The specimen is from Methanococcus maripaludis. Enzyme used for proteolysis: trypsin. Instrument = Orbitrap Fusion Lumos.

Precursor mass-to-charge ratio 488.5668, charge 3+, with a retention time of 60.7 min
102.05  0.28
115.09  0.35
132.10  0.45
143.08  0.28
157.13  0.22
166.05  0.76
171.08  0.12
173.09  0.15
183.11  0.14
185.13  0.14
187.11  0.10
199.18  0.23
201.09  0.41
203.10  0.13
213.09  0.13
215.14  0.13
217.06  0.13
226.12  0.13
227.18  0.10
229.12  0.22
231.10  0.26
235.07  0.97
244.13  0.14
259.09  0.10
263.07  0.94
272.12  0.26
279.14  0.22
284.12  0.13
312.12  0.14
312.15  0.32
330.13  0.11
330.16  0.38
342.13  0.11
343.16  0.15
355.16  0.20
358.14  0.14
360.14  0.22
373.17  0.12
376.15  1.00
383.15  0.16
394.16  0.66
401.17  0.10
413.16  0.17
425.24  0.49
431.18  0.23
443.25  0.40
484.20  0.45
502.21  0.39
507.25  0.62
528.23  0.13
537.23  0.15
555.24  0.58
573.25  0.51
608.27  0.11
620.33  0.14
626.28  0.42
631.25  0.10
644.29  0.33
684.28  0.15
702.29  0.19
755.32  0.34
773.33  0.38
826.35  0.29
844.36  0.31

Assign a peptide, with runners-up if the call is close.
1) AATEEAAEALIDM[Oxidation]L (99%)

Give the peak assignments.
y3-H2O = 376.15, DM[Oxidation]-CO internal = 235.07, DM[Oxidation] internal = 263.07, y3 = 394.16, y4 = 507.25, b6-H2O = 555.24, b6 = 573.25, b5-H2O = 484.20, y1 = 132.10, b7-H2O = 626.28, EA internal = 201.09, y4-CH4SO = 443.25, b5 = 502.21, b8 = 773.33, y3-CH4SO = 330.16, a2 = 115.09, b8-H2O = 755.32, b7 = 644.29, b9 = 844.36, b9-H2O = 826.35, imm(E) = 102.05, b2 = 143.08, EAA internal = 272.12, TE internal = 231.10, LI-CO internal = 199.18, ATEE internal = 431.18, y2 = 279.14, TEE internal = 360.14, ID internal = 229.12, AL-CO internal = 157.13, b4-H2O = 355.16, AT internal = 173.09, AAEA internal = 343.16, AL internal = 185.13, b3 = 244.13, y5 = 620.33, EEA-H2O internal = 312.12, b3-H2O = 226.12, TE-H2O internal = 213.09, y2-CH4SO = 215.14, TE-CO internal = 203.10, b4 = 373.17, EEA internal = 330.13, TEE-H2O internal = 342.13, LI internal = 227.18, EEAA internal = 401.17, EE internal = 259.09

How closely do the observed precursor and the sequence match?
Error -5.2 ppm vs. calculated m/z 488.5693.